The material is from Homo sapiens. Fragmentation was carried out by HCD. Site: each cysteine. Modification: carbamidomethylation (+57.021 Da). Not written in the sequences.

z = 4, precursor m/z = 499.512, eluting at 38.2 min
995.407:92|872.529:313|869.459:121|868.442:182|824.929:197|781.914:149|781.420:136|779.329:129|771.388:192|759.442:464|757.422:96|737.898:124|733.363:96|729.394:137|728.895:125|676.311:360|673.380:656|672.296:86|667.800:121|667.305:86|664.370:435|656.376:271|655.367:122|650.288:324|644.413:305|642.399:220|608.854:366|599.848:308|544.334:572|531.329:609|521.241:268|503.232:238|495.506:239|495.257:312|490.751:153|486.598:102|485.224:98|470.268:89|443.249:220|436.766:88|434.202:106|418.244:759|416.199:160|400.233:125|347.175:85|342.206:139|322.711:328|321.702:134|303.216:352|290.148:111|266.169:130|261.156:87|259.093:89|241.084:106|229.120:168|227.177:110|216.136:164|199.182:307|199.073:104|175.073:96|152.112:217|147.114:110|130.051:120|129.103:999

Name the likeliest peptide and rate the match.
KMSSSEEESKIDLLDRK
Match confidence: 0.99

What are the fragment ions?
y1-H2O = 129.103; y1 = 147.114; y2++ = 152.112; internal-SS = 175.073; internal-LL-CO = 199.182; internal-SK = 216.136; internal-LL = 227.177; internal-ID = 229.120; internal-EE-H2O = 241.084; internal-EE = 259.093; y4++ = 266.169; y2 = 303.216; y5++ = 322.711; internal-IDL = 342.206; b3 = 347.175; y3-H2O = 400.233; b4-H2O = 416.199; y3 = 418.244; y7++ = 436.766; prec-NH3++++ = 495.257; prec-NH3++++ iso1 = 495.506; b5-H2O = 503.232; b5 = 521.241; y4 = 531.329; y9++ = 544.334; y10-H2O++ = 599.848; y10++ = 608.854; y5 = 644.413; b6 = 650.288; y11-H2O++ = 664.370; b12-H2O++ = 667.305; b12-NH3++ = 667.800; y11++ = 673.380; b12++ = 676.311; y12-H2O++ = 728.895; y12-H2O++ iso1 = 729.394; y12++ = 737.898; y6 = 759.442; b7 = 779.329; y13++ = 781.420; y13++ iso1 = 781.914; y14++ = 824.929; y15++ = 868.442; y7 = 872.529; b9 = 995.407